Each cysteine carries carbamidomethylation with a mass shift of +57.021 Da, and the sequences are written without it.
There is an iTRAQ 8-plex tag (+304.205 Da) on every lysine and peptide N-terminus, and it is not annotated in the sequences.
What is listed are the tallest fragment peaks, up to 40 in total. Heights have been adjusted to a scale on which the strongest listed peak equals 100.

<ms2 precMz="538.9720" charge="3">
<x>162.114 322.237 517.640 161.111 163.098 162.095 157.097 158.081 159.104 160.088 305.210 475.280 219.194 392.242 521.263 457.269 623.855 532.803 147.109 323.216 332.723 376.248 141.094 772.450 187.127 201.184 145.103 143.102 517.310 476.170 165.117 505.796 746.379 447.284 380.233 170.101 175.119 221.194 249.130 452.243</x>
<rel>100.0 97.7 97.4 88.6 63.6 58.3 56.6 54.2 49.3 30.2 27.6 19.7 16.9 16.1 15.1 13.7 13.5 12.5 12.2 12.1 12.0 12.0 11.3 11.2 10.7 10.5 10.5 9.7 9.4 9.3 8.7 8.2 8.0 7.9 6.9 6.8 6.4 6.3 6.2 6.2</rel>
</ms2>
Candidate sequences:
1. M[Oxidation]VPTSDKGR	0.90
Formula: C54[13C]14H119N19[15N]2O21S
Error: -4.9 ppm
Share of listed intensity explained: 19%
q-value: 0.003
Taxon: Phaeodactylum tricornutum
Measured neutral mass: 1613.894 Da
Stretches of unproven order: P3-D6, K7-G8
Ion assignments:
517.640	parent-CH4SO+++
305.210	intact tag
475.280	y6-H2O++
532.803	y7++
332.723	y3++
772.450	b5-CH4SO
175.119	y1
452.243	b1

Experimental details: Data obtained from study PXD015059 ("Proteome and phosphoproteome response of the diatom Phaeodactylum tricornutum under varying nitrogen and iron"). Species sampled: Phaeodactylum tricornutum. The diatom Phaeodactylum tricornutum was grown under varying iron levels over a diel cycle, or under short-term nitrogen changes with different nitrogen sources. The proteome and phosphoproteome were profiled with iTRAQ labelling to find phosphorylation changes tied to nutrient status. Sample conditions: material: cells. Proteins were cut into peptides with trypsin. The measurements were made on LTQ Orbitrap Velos.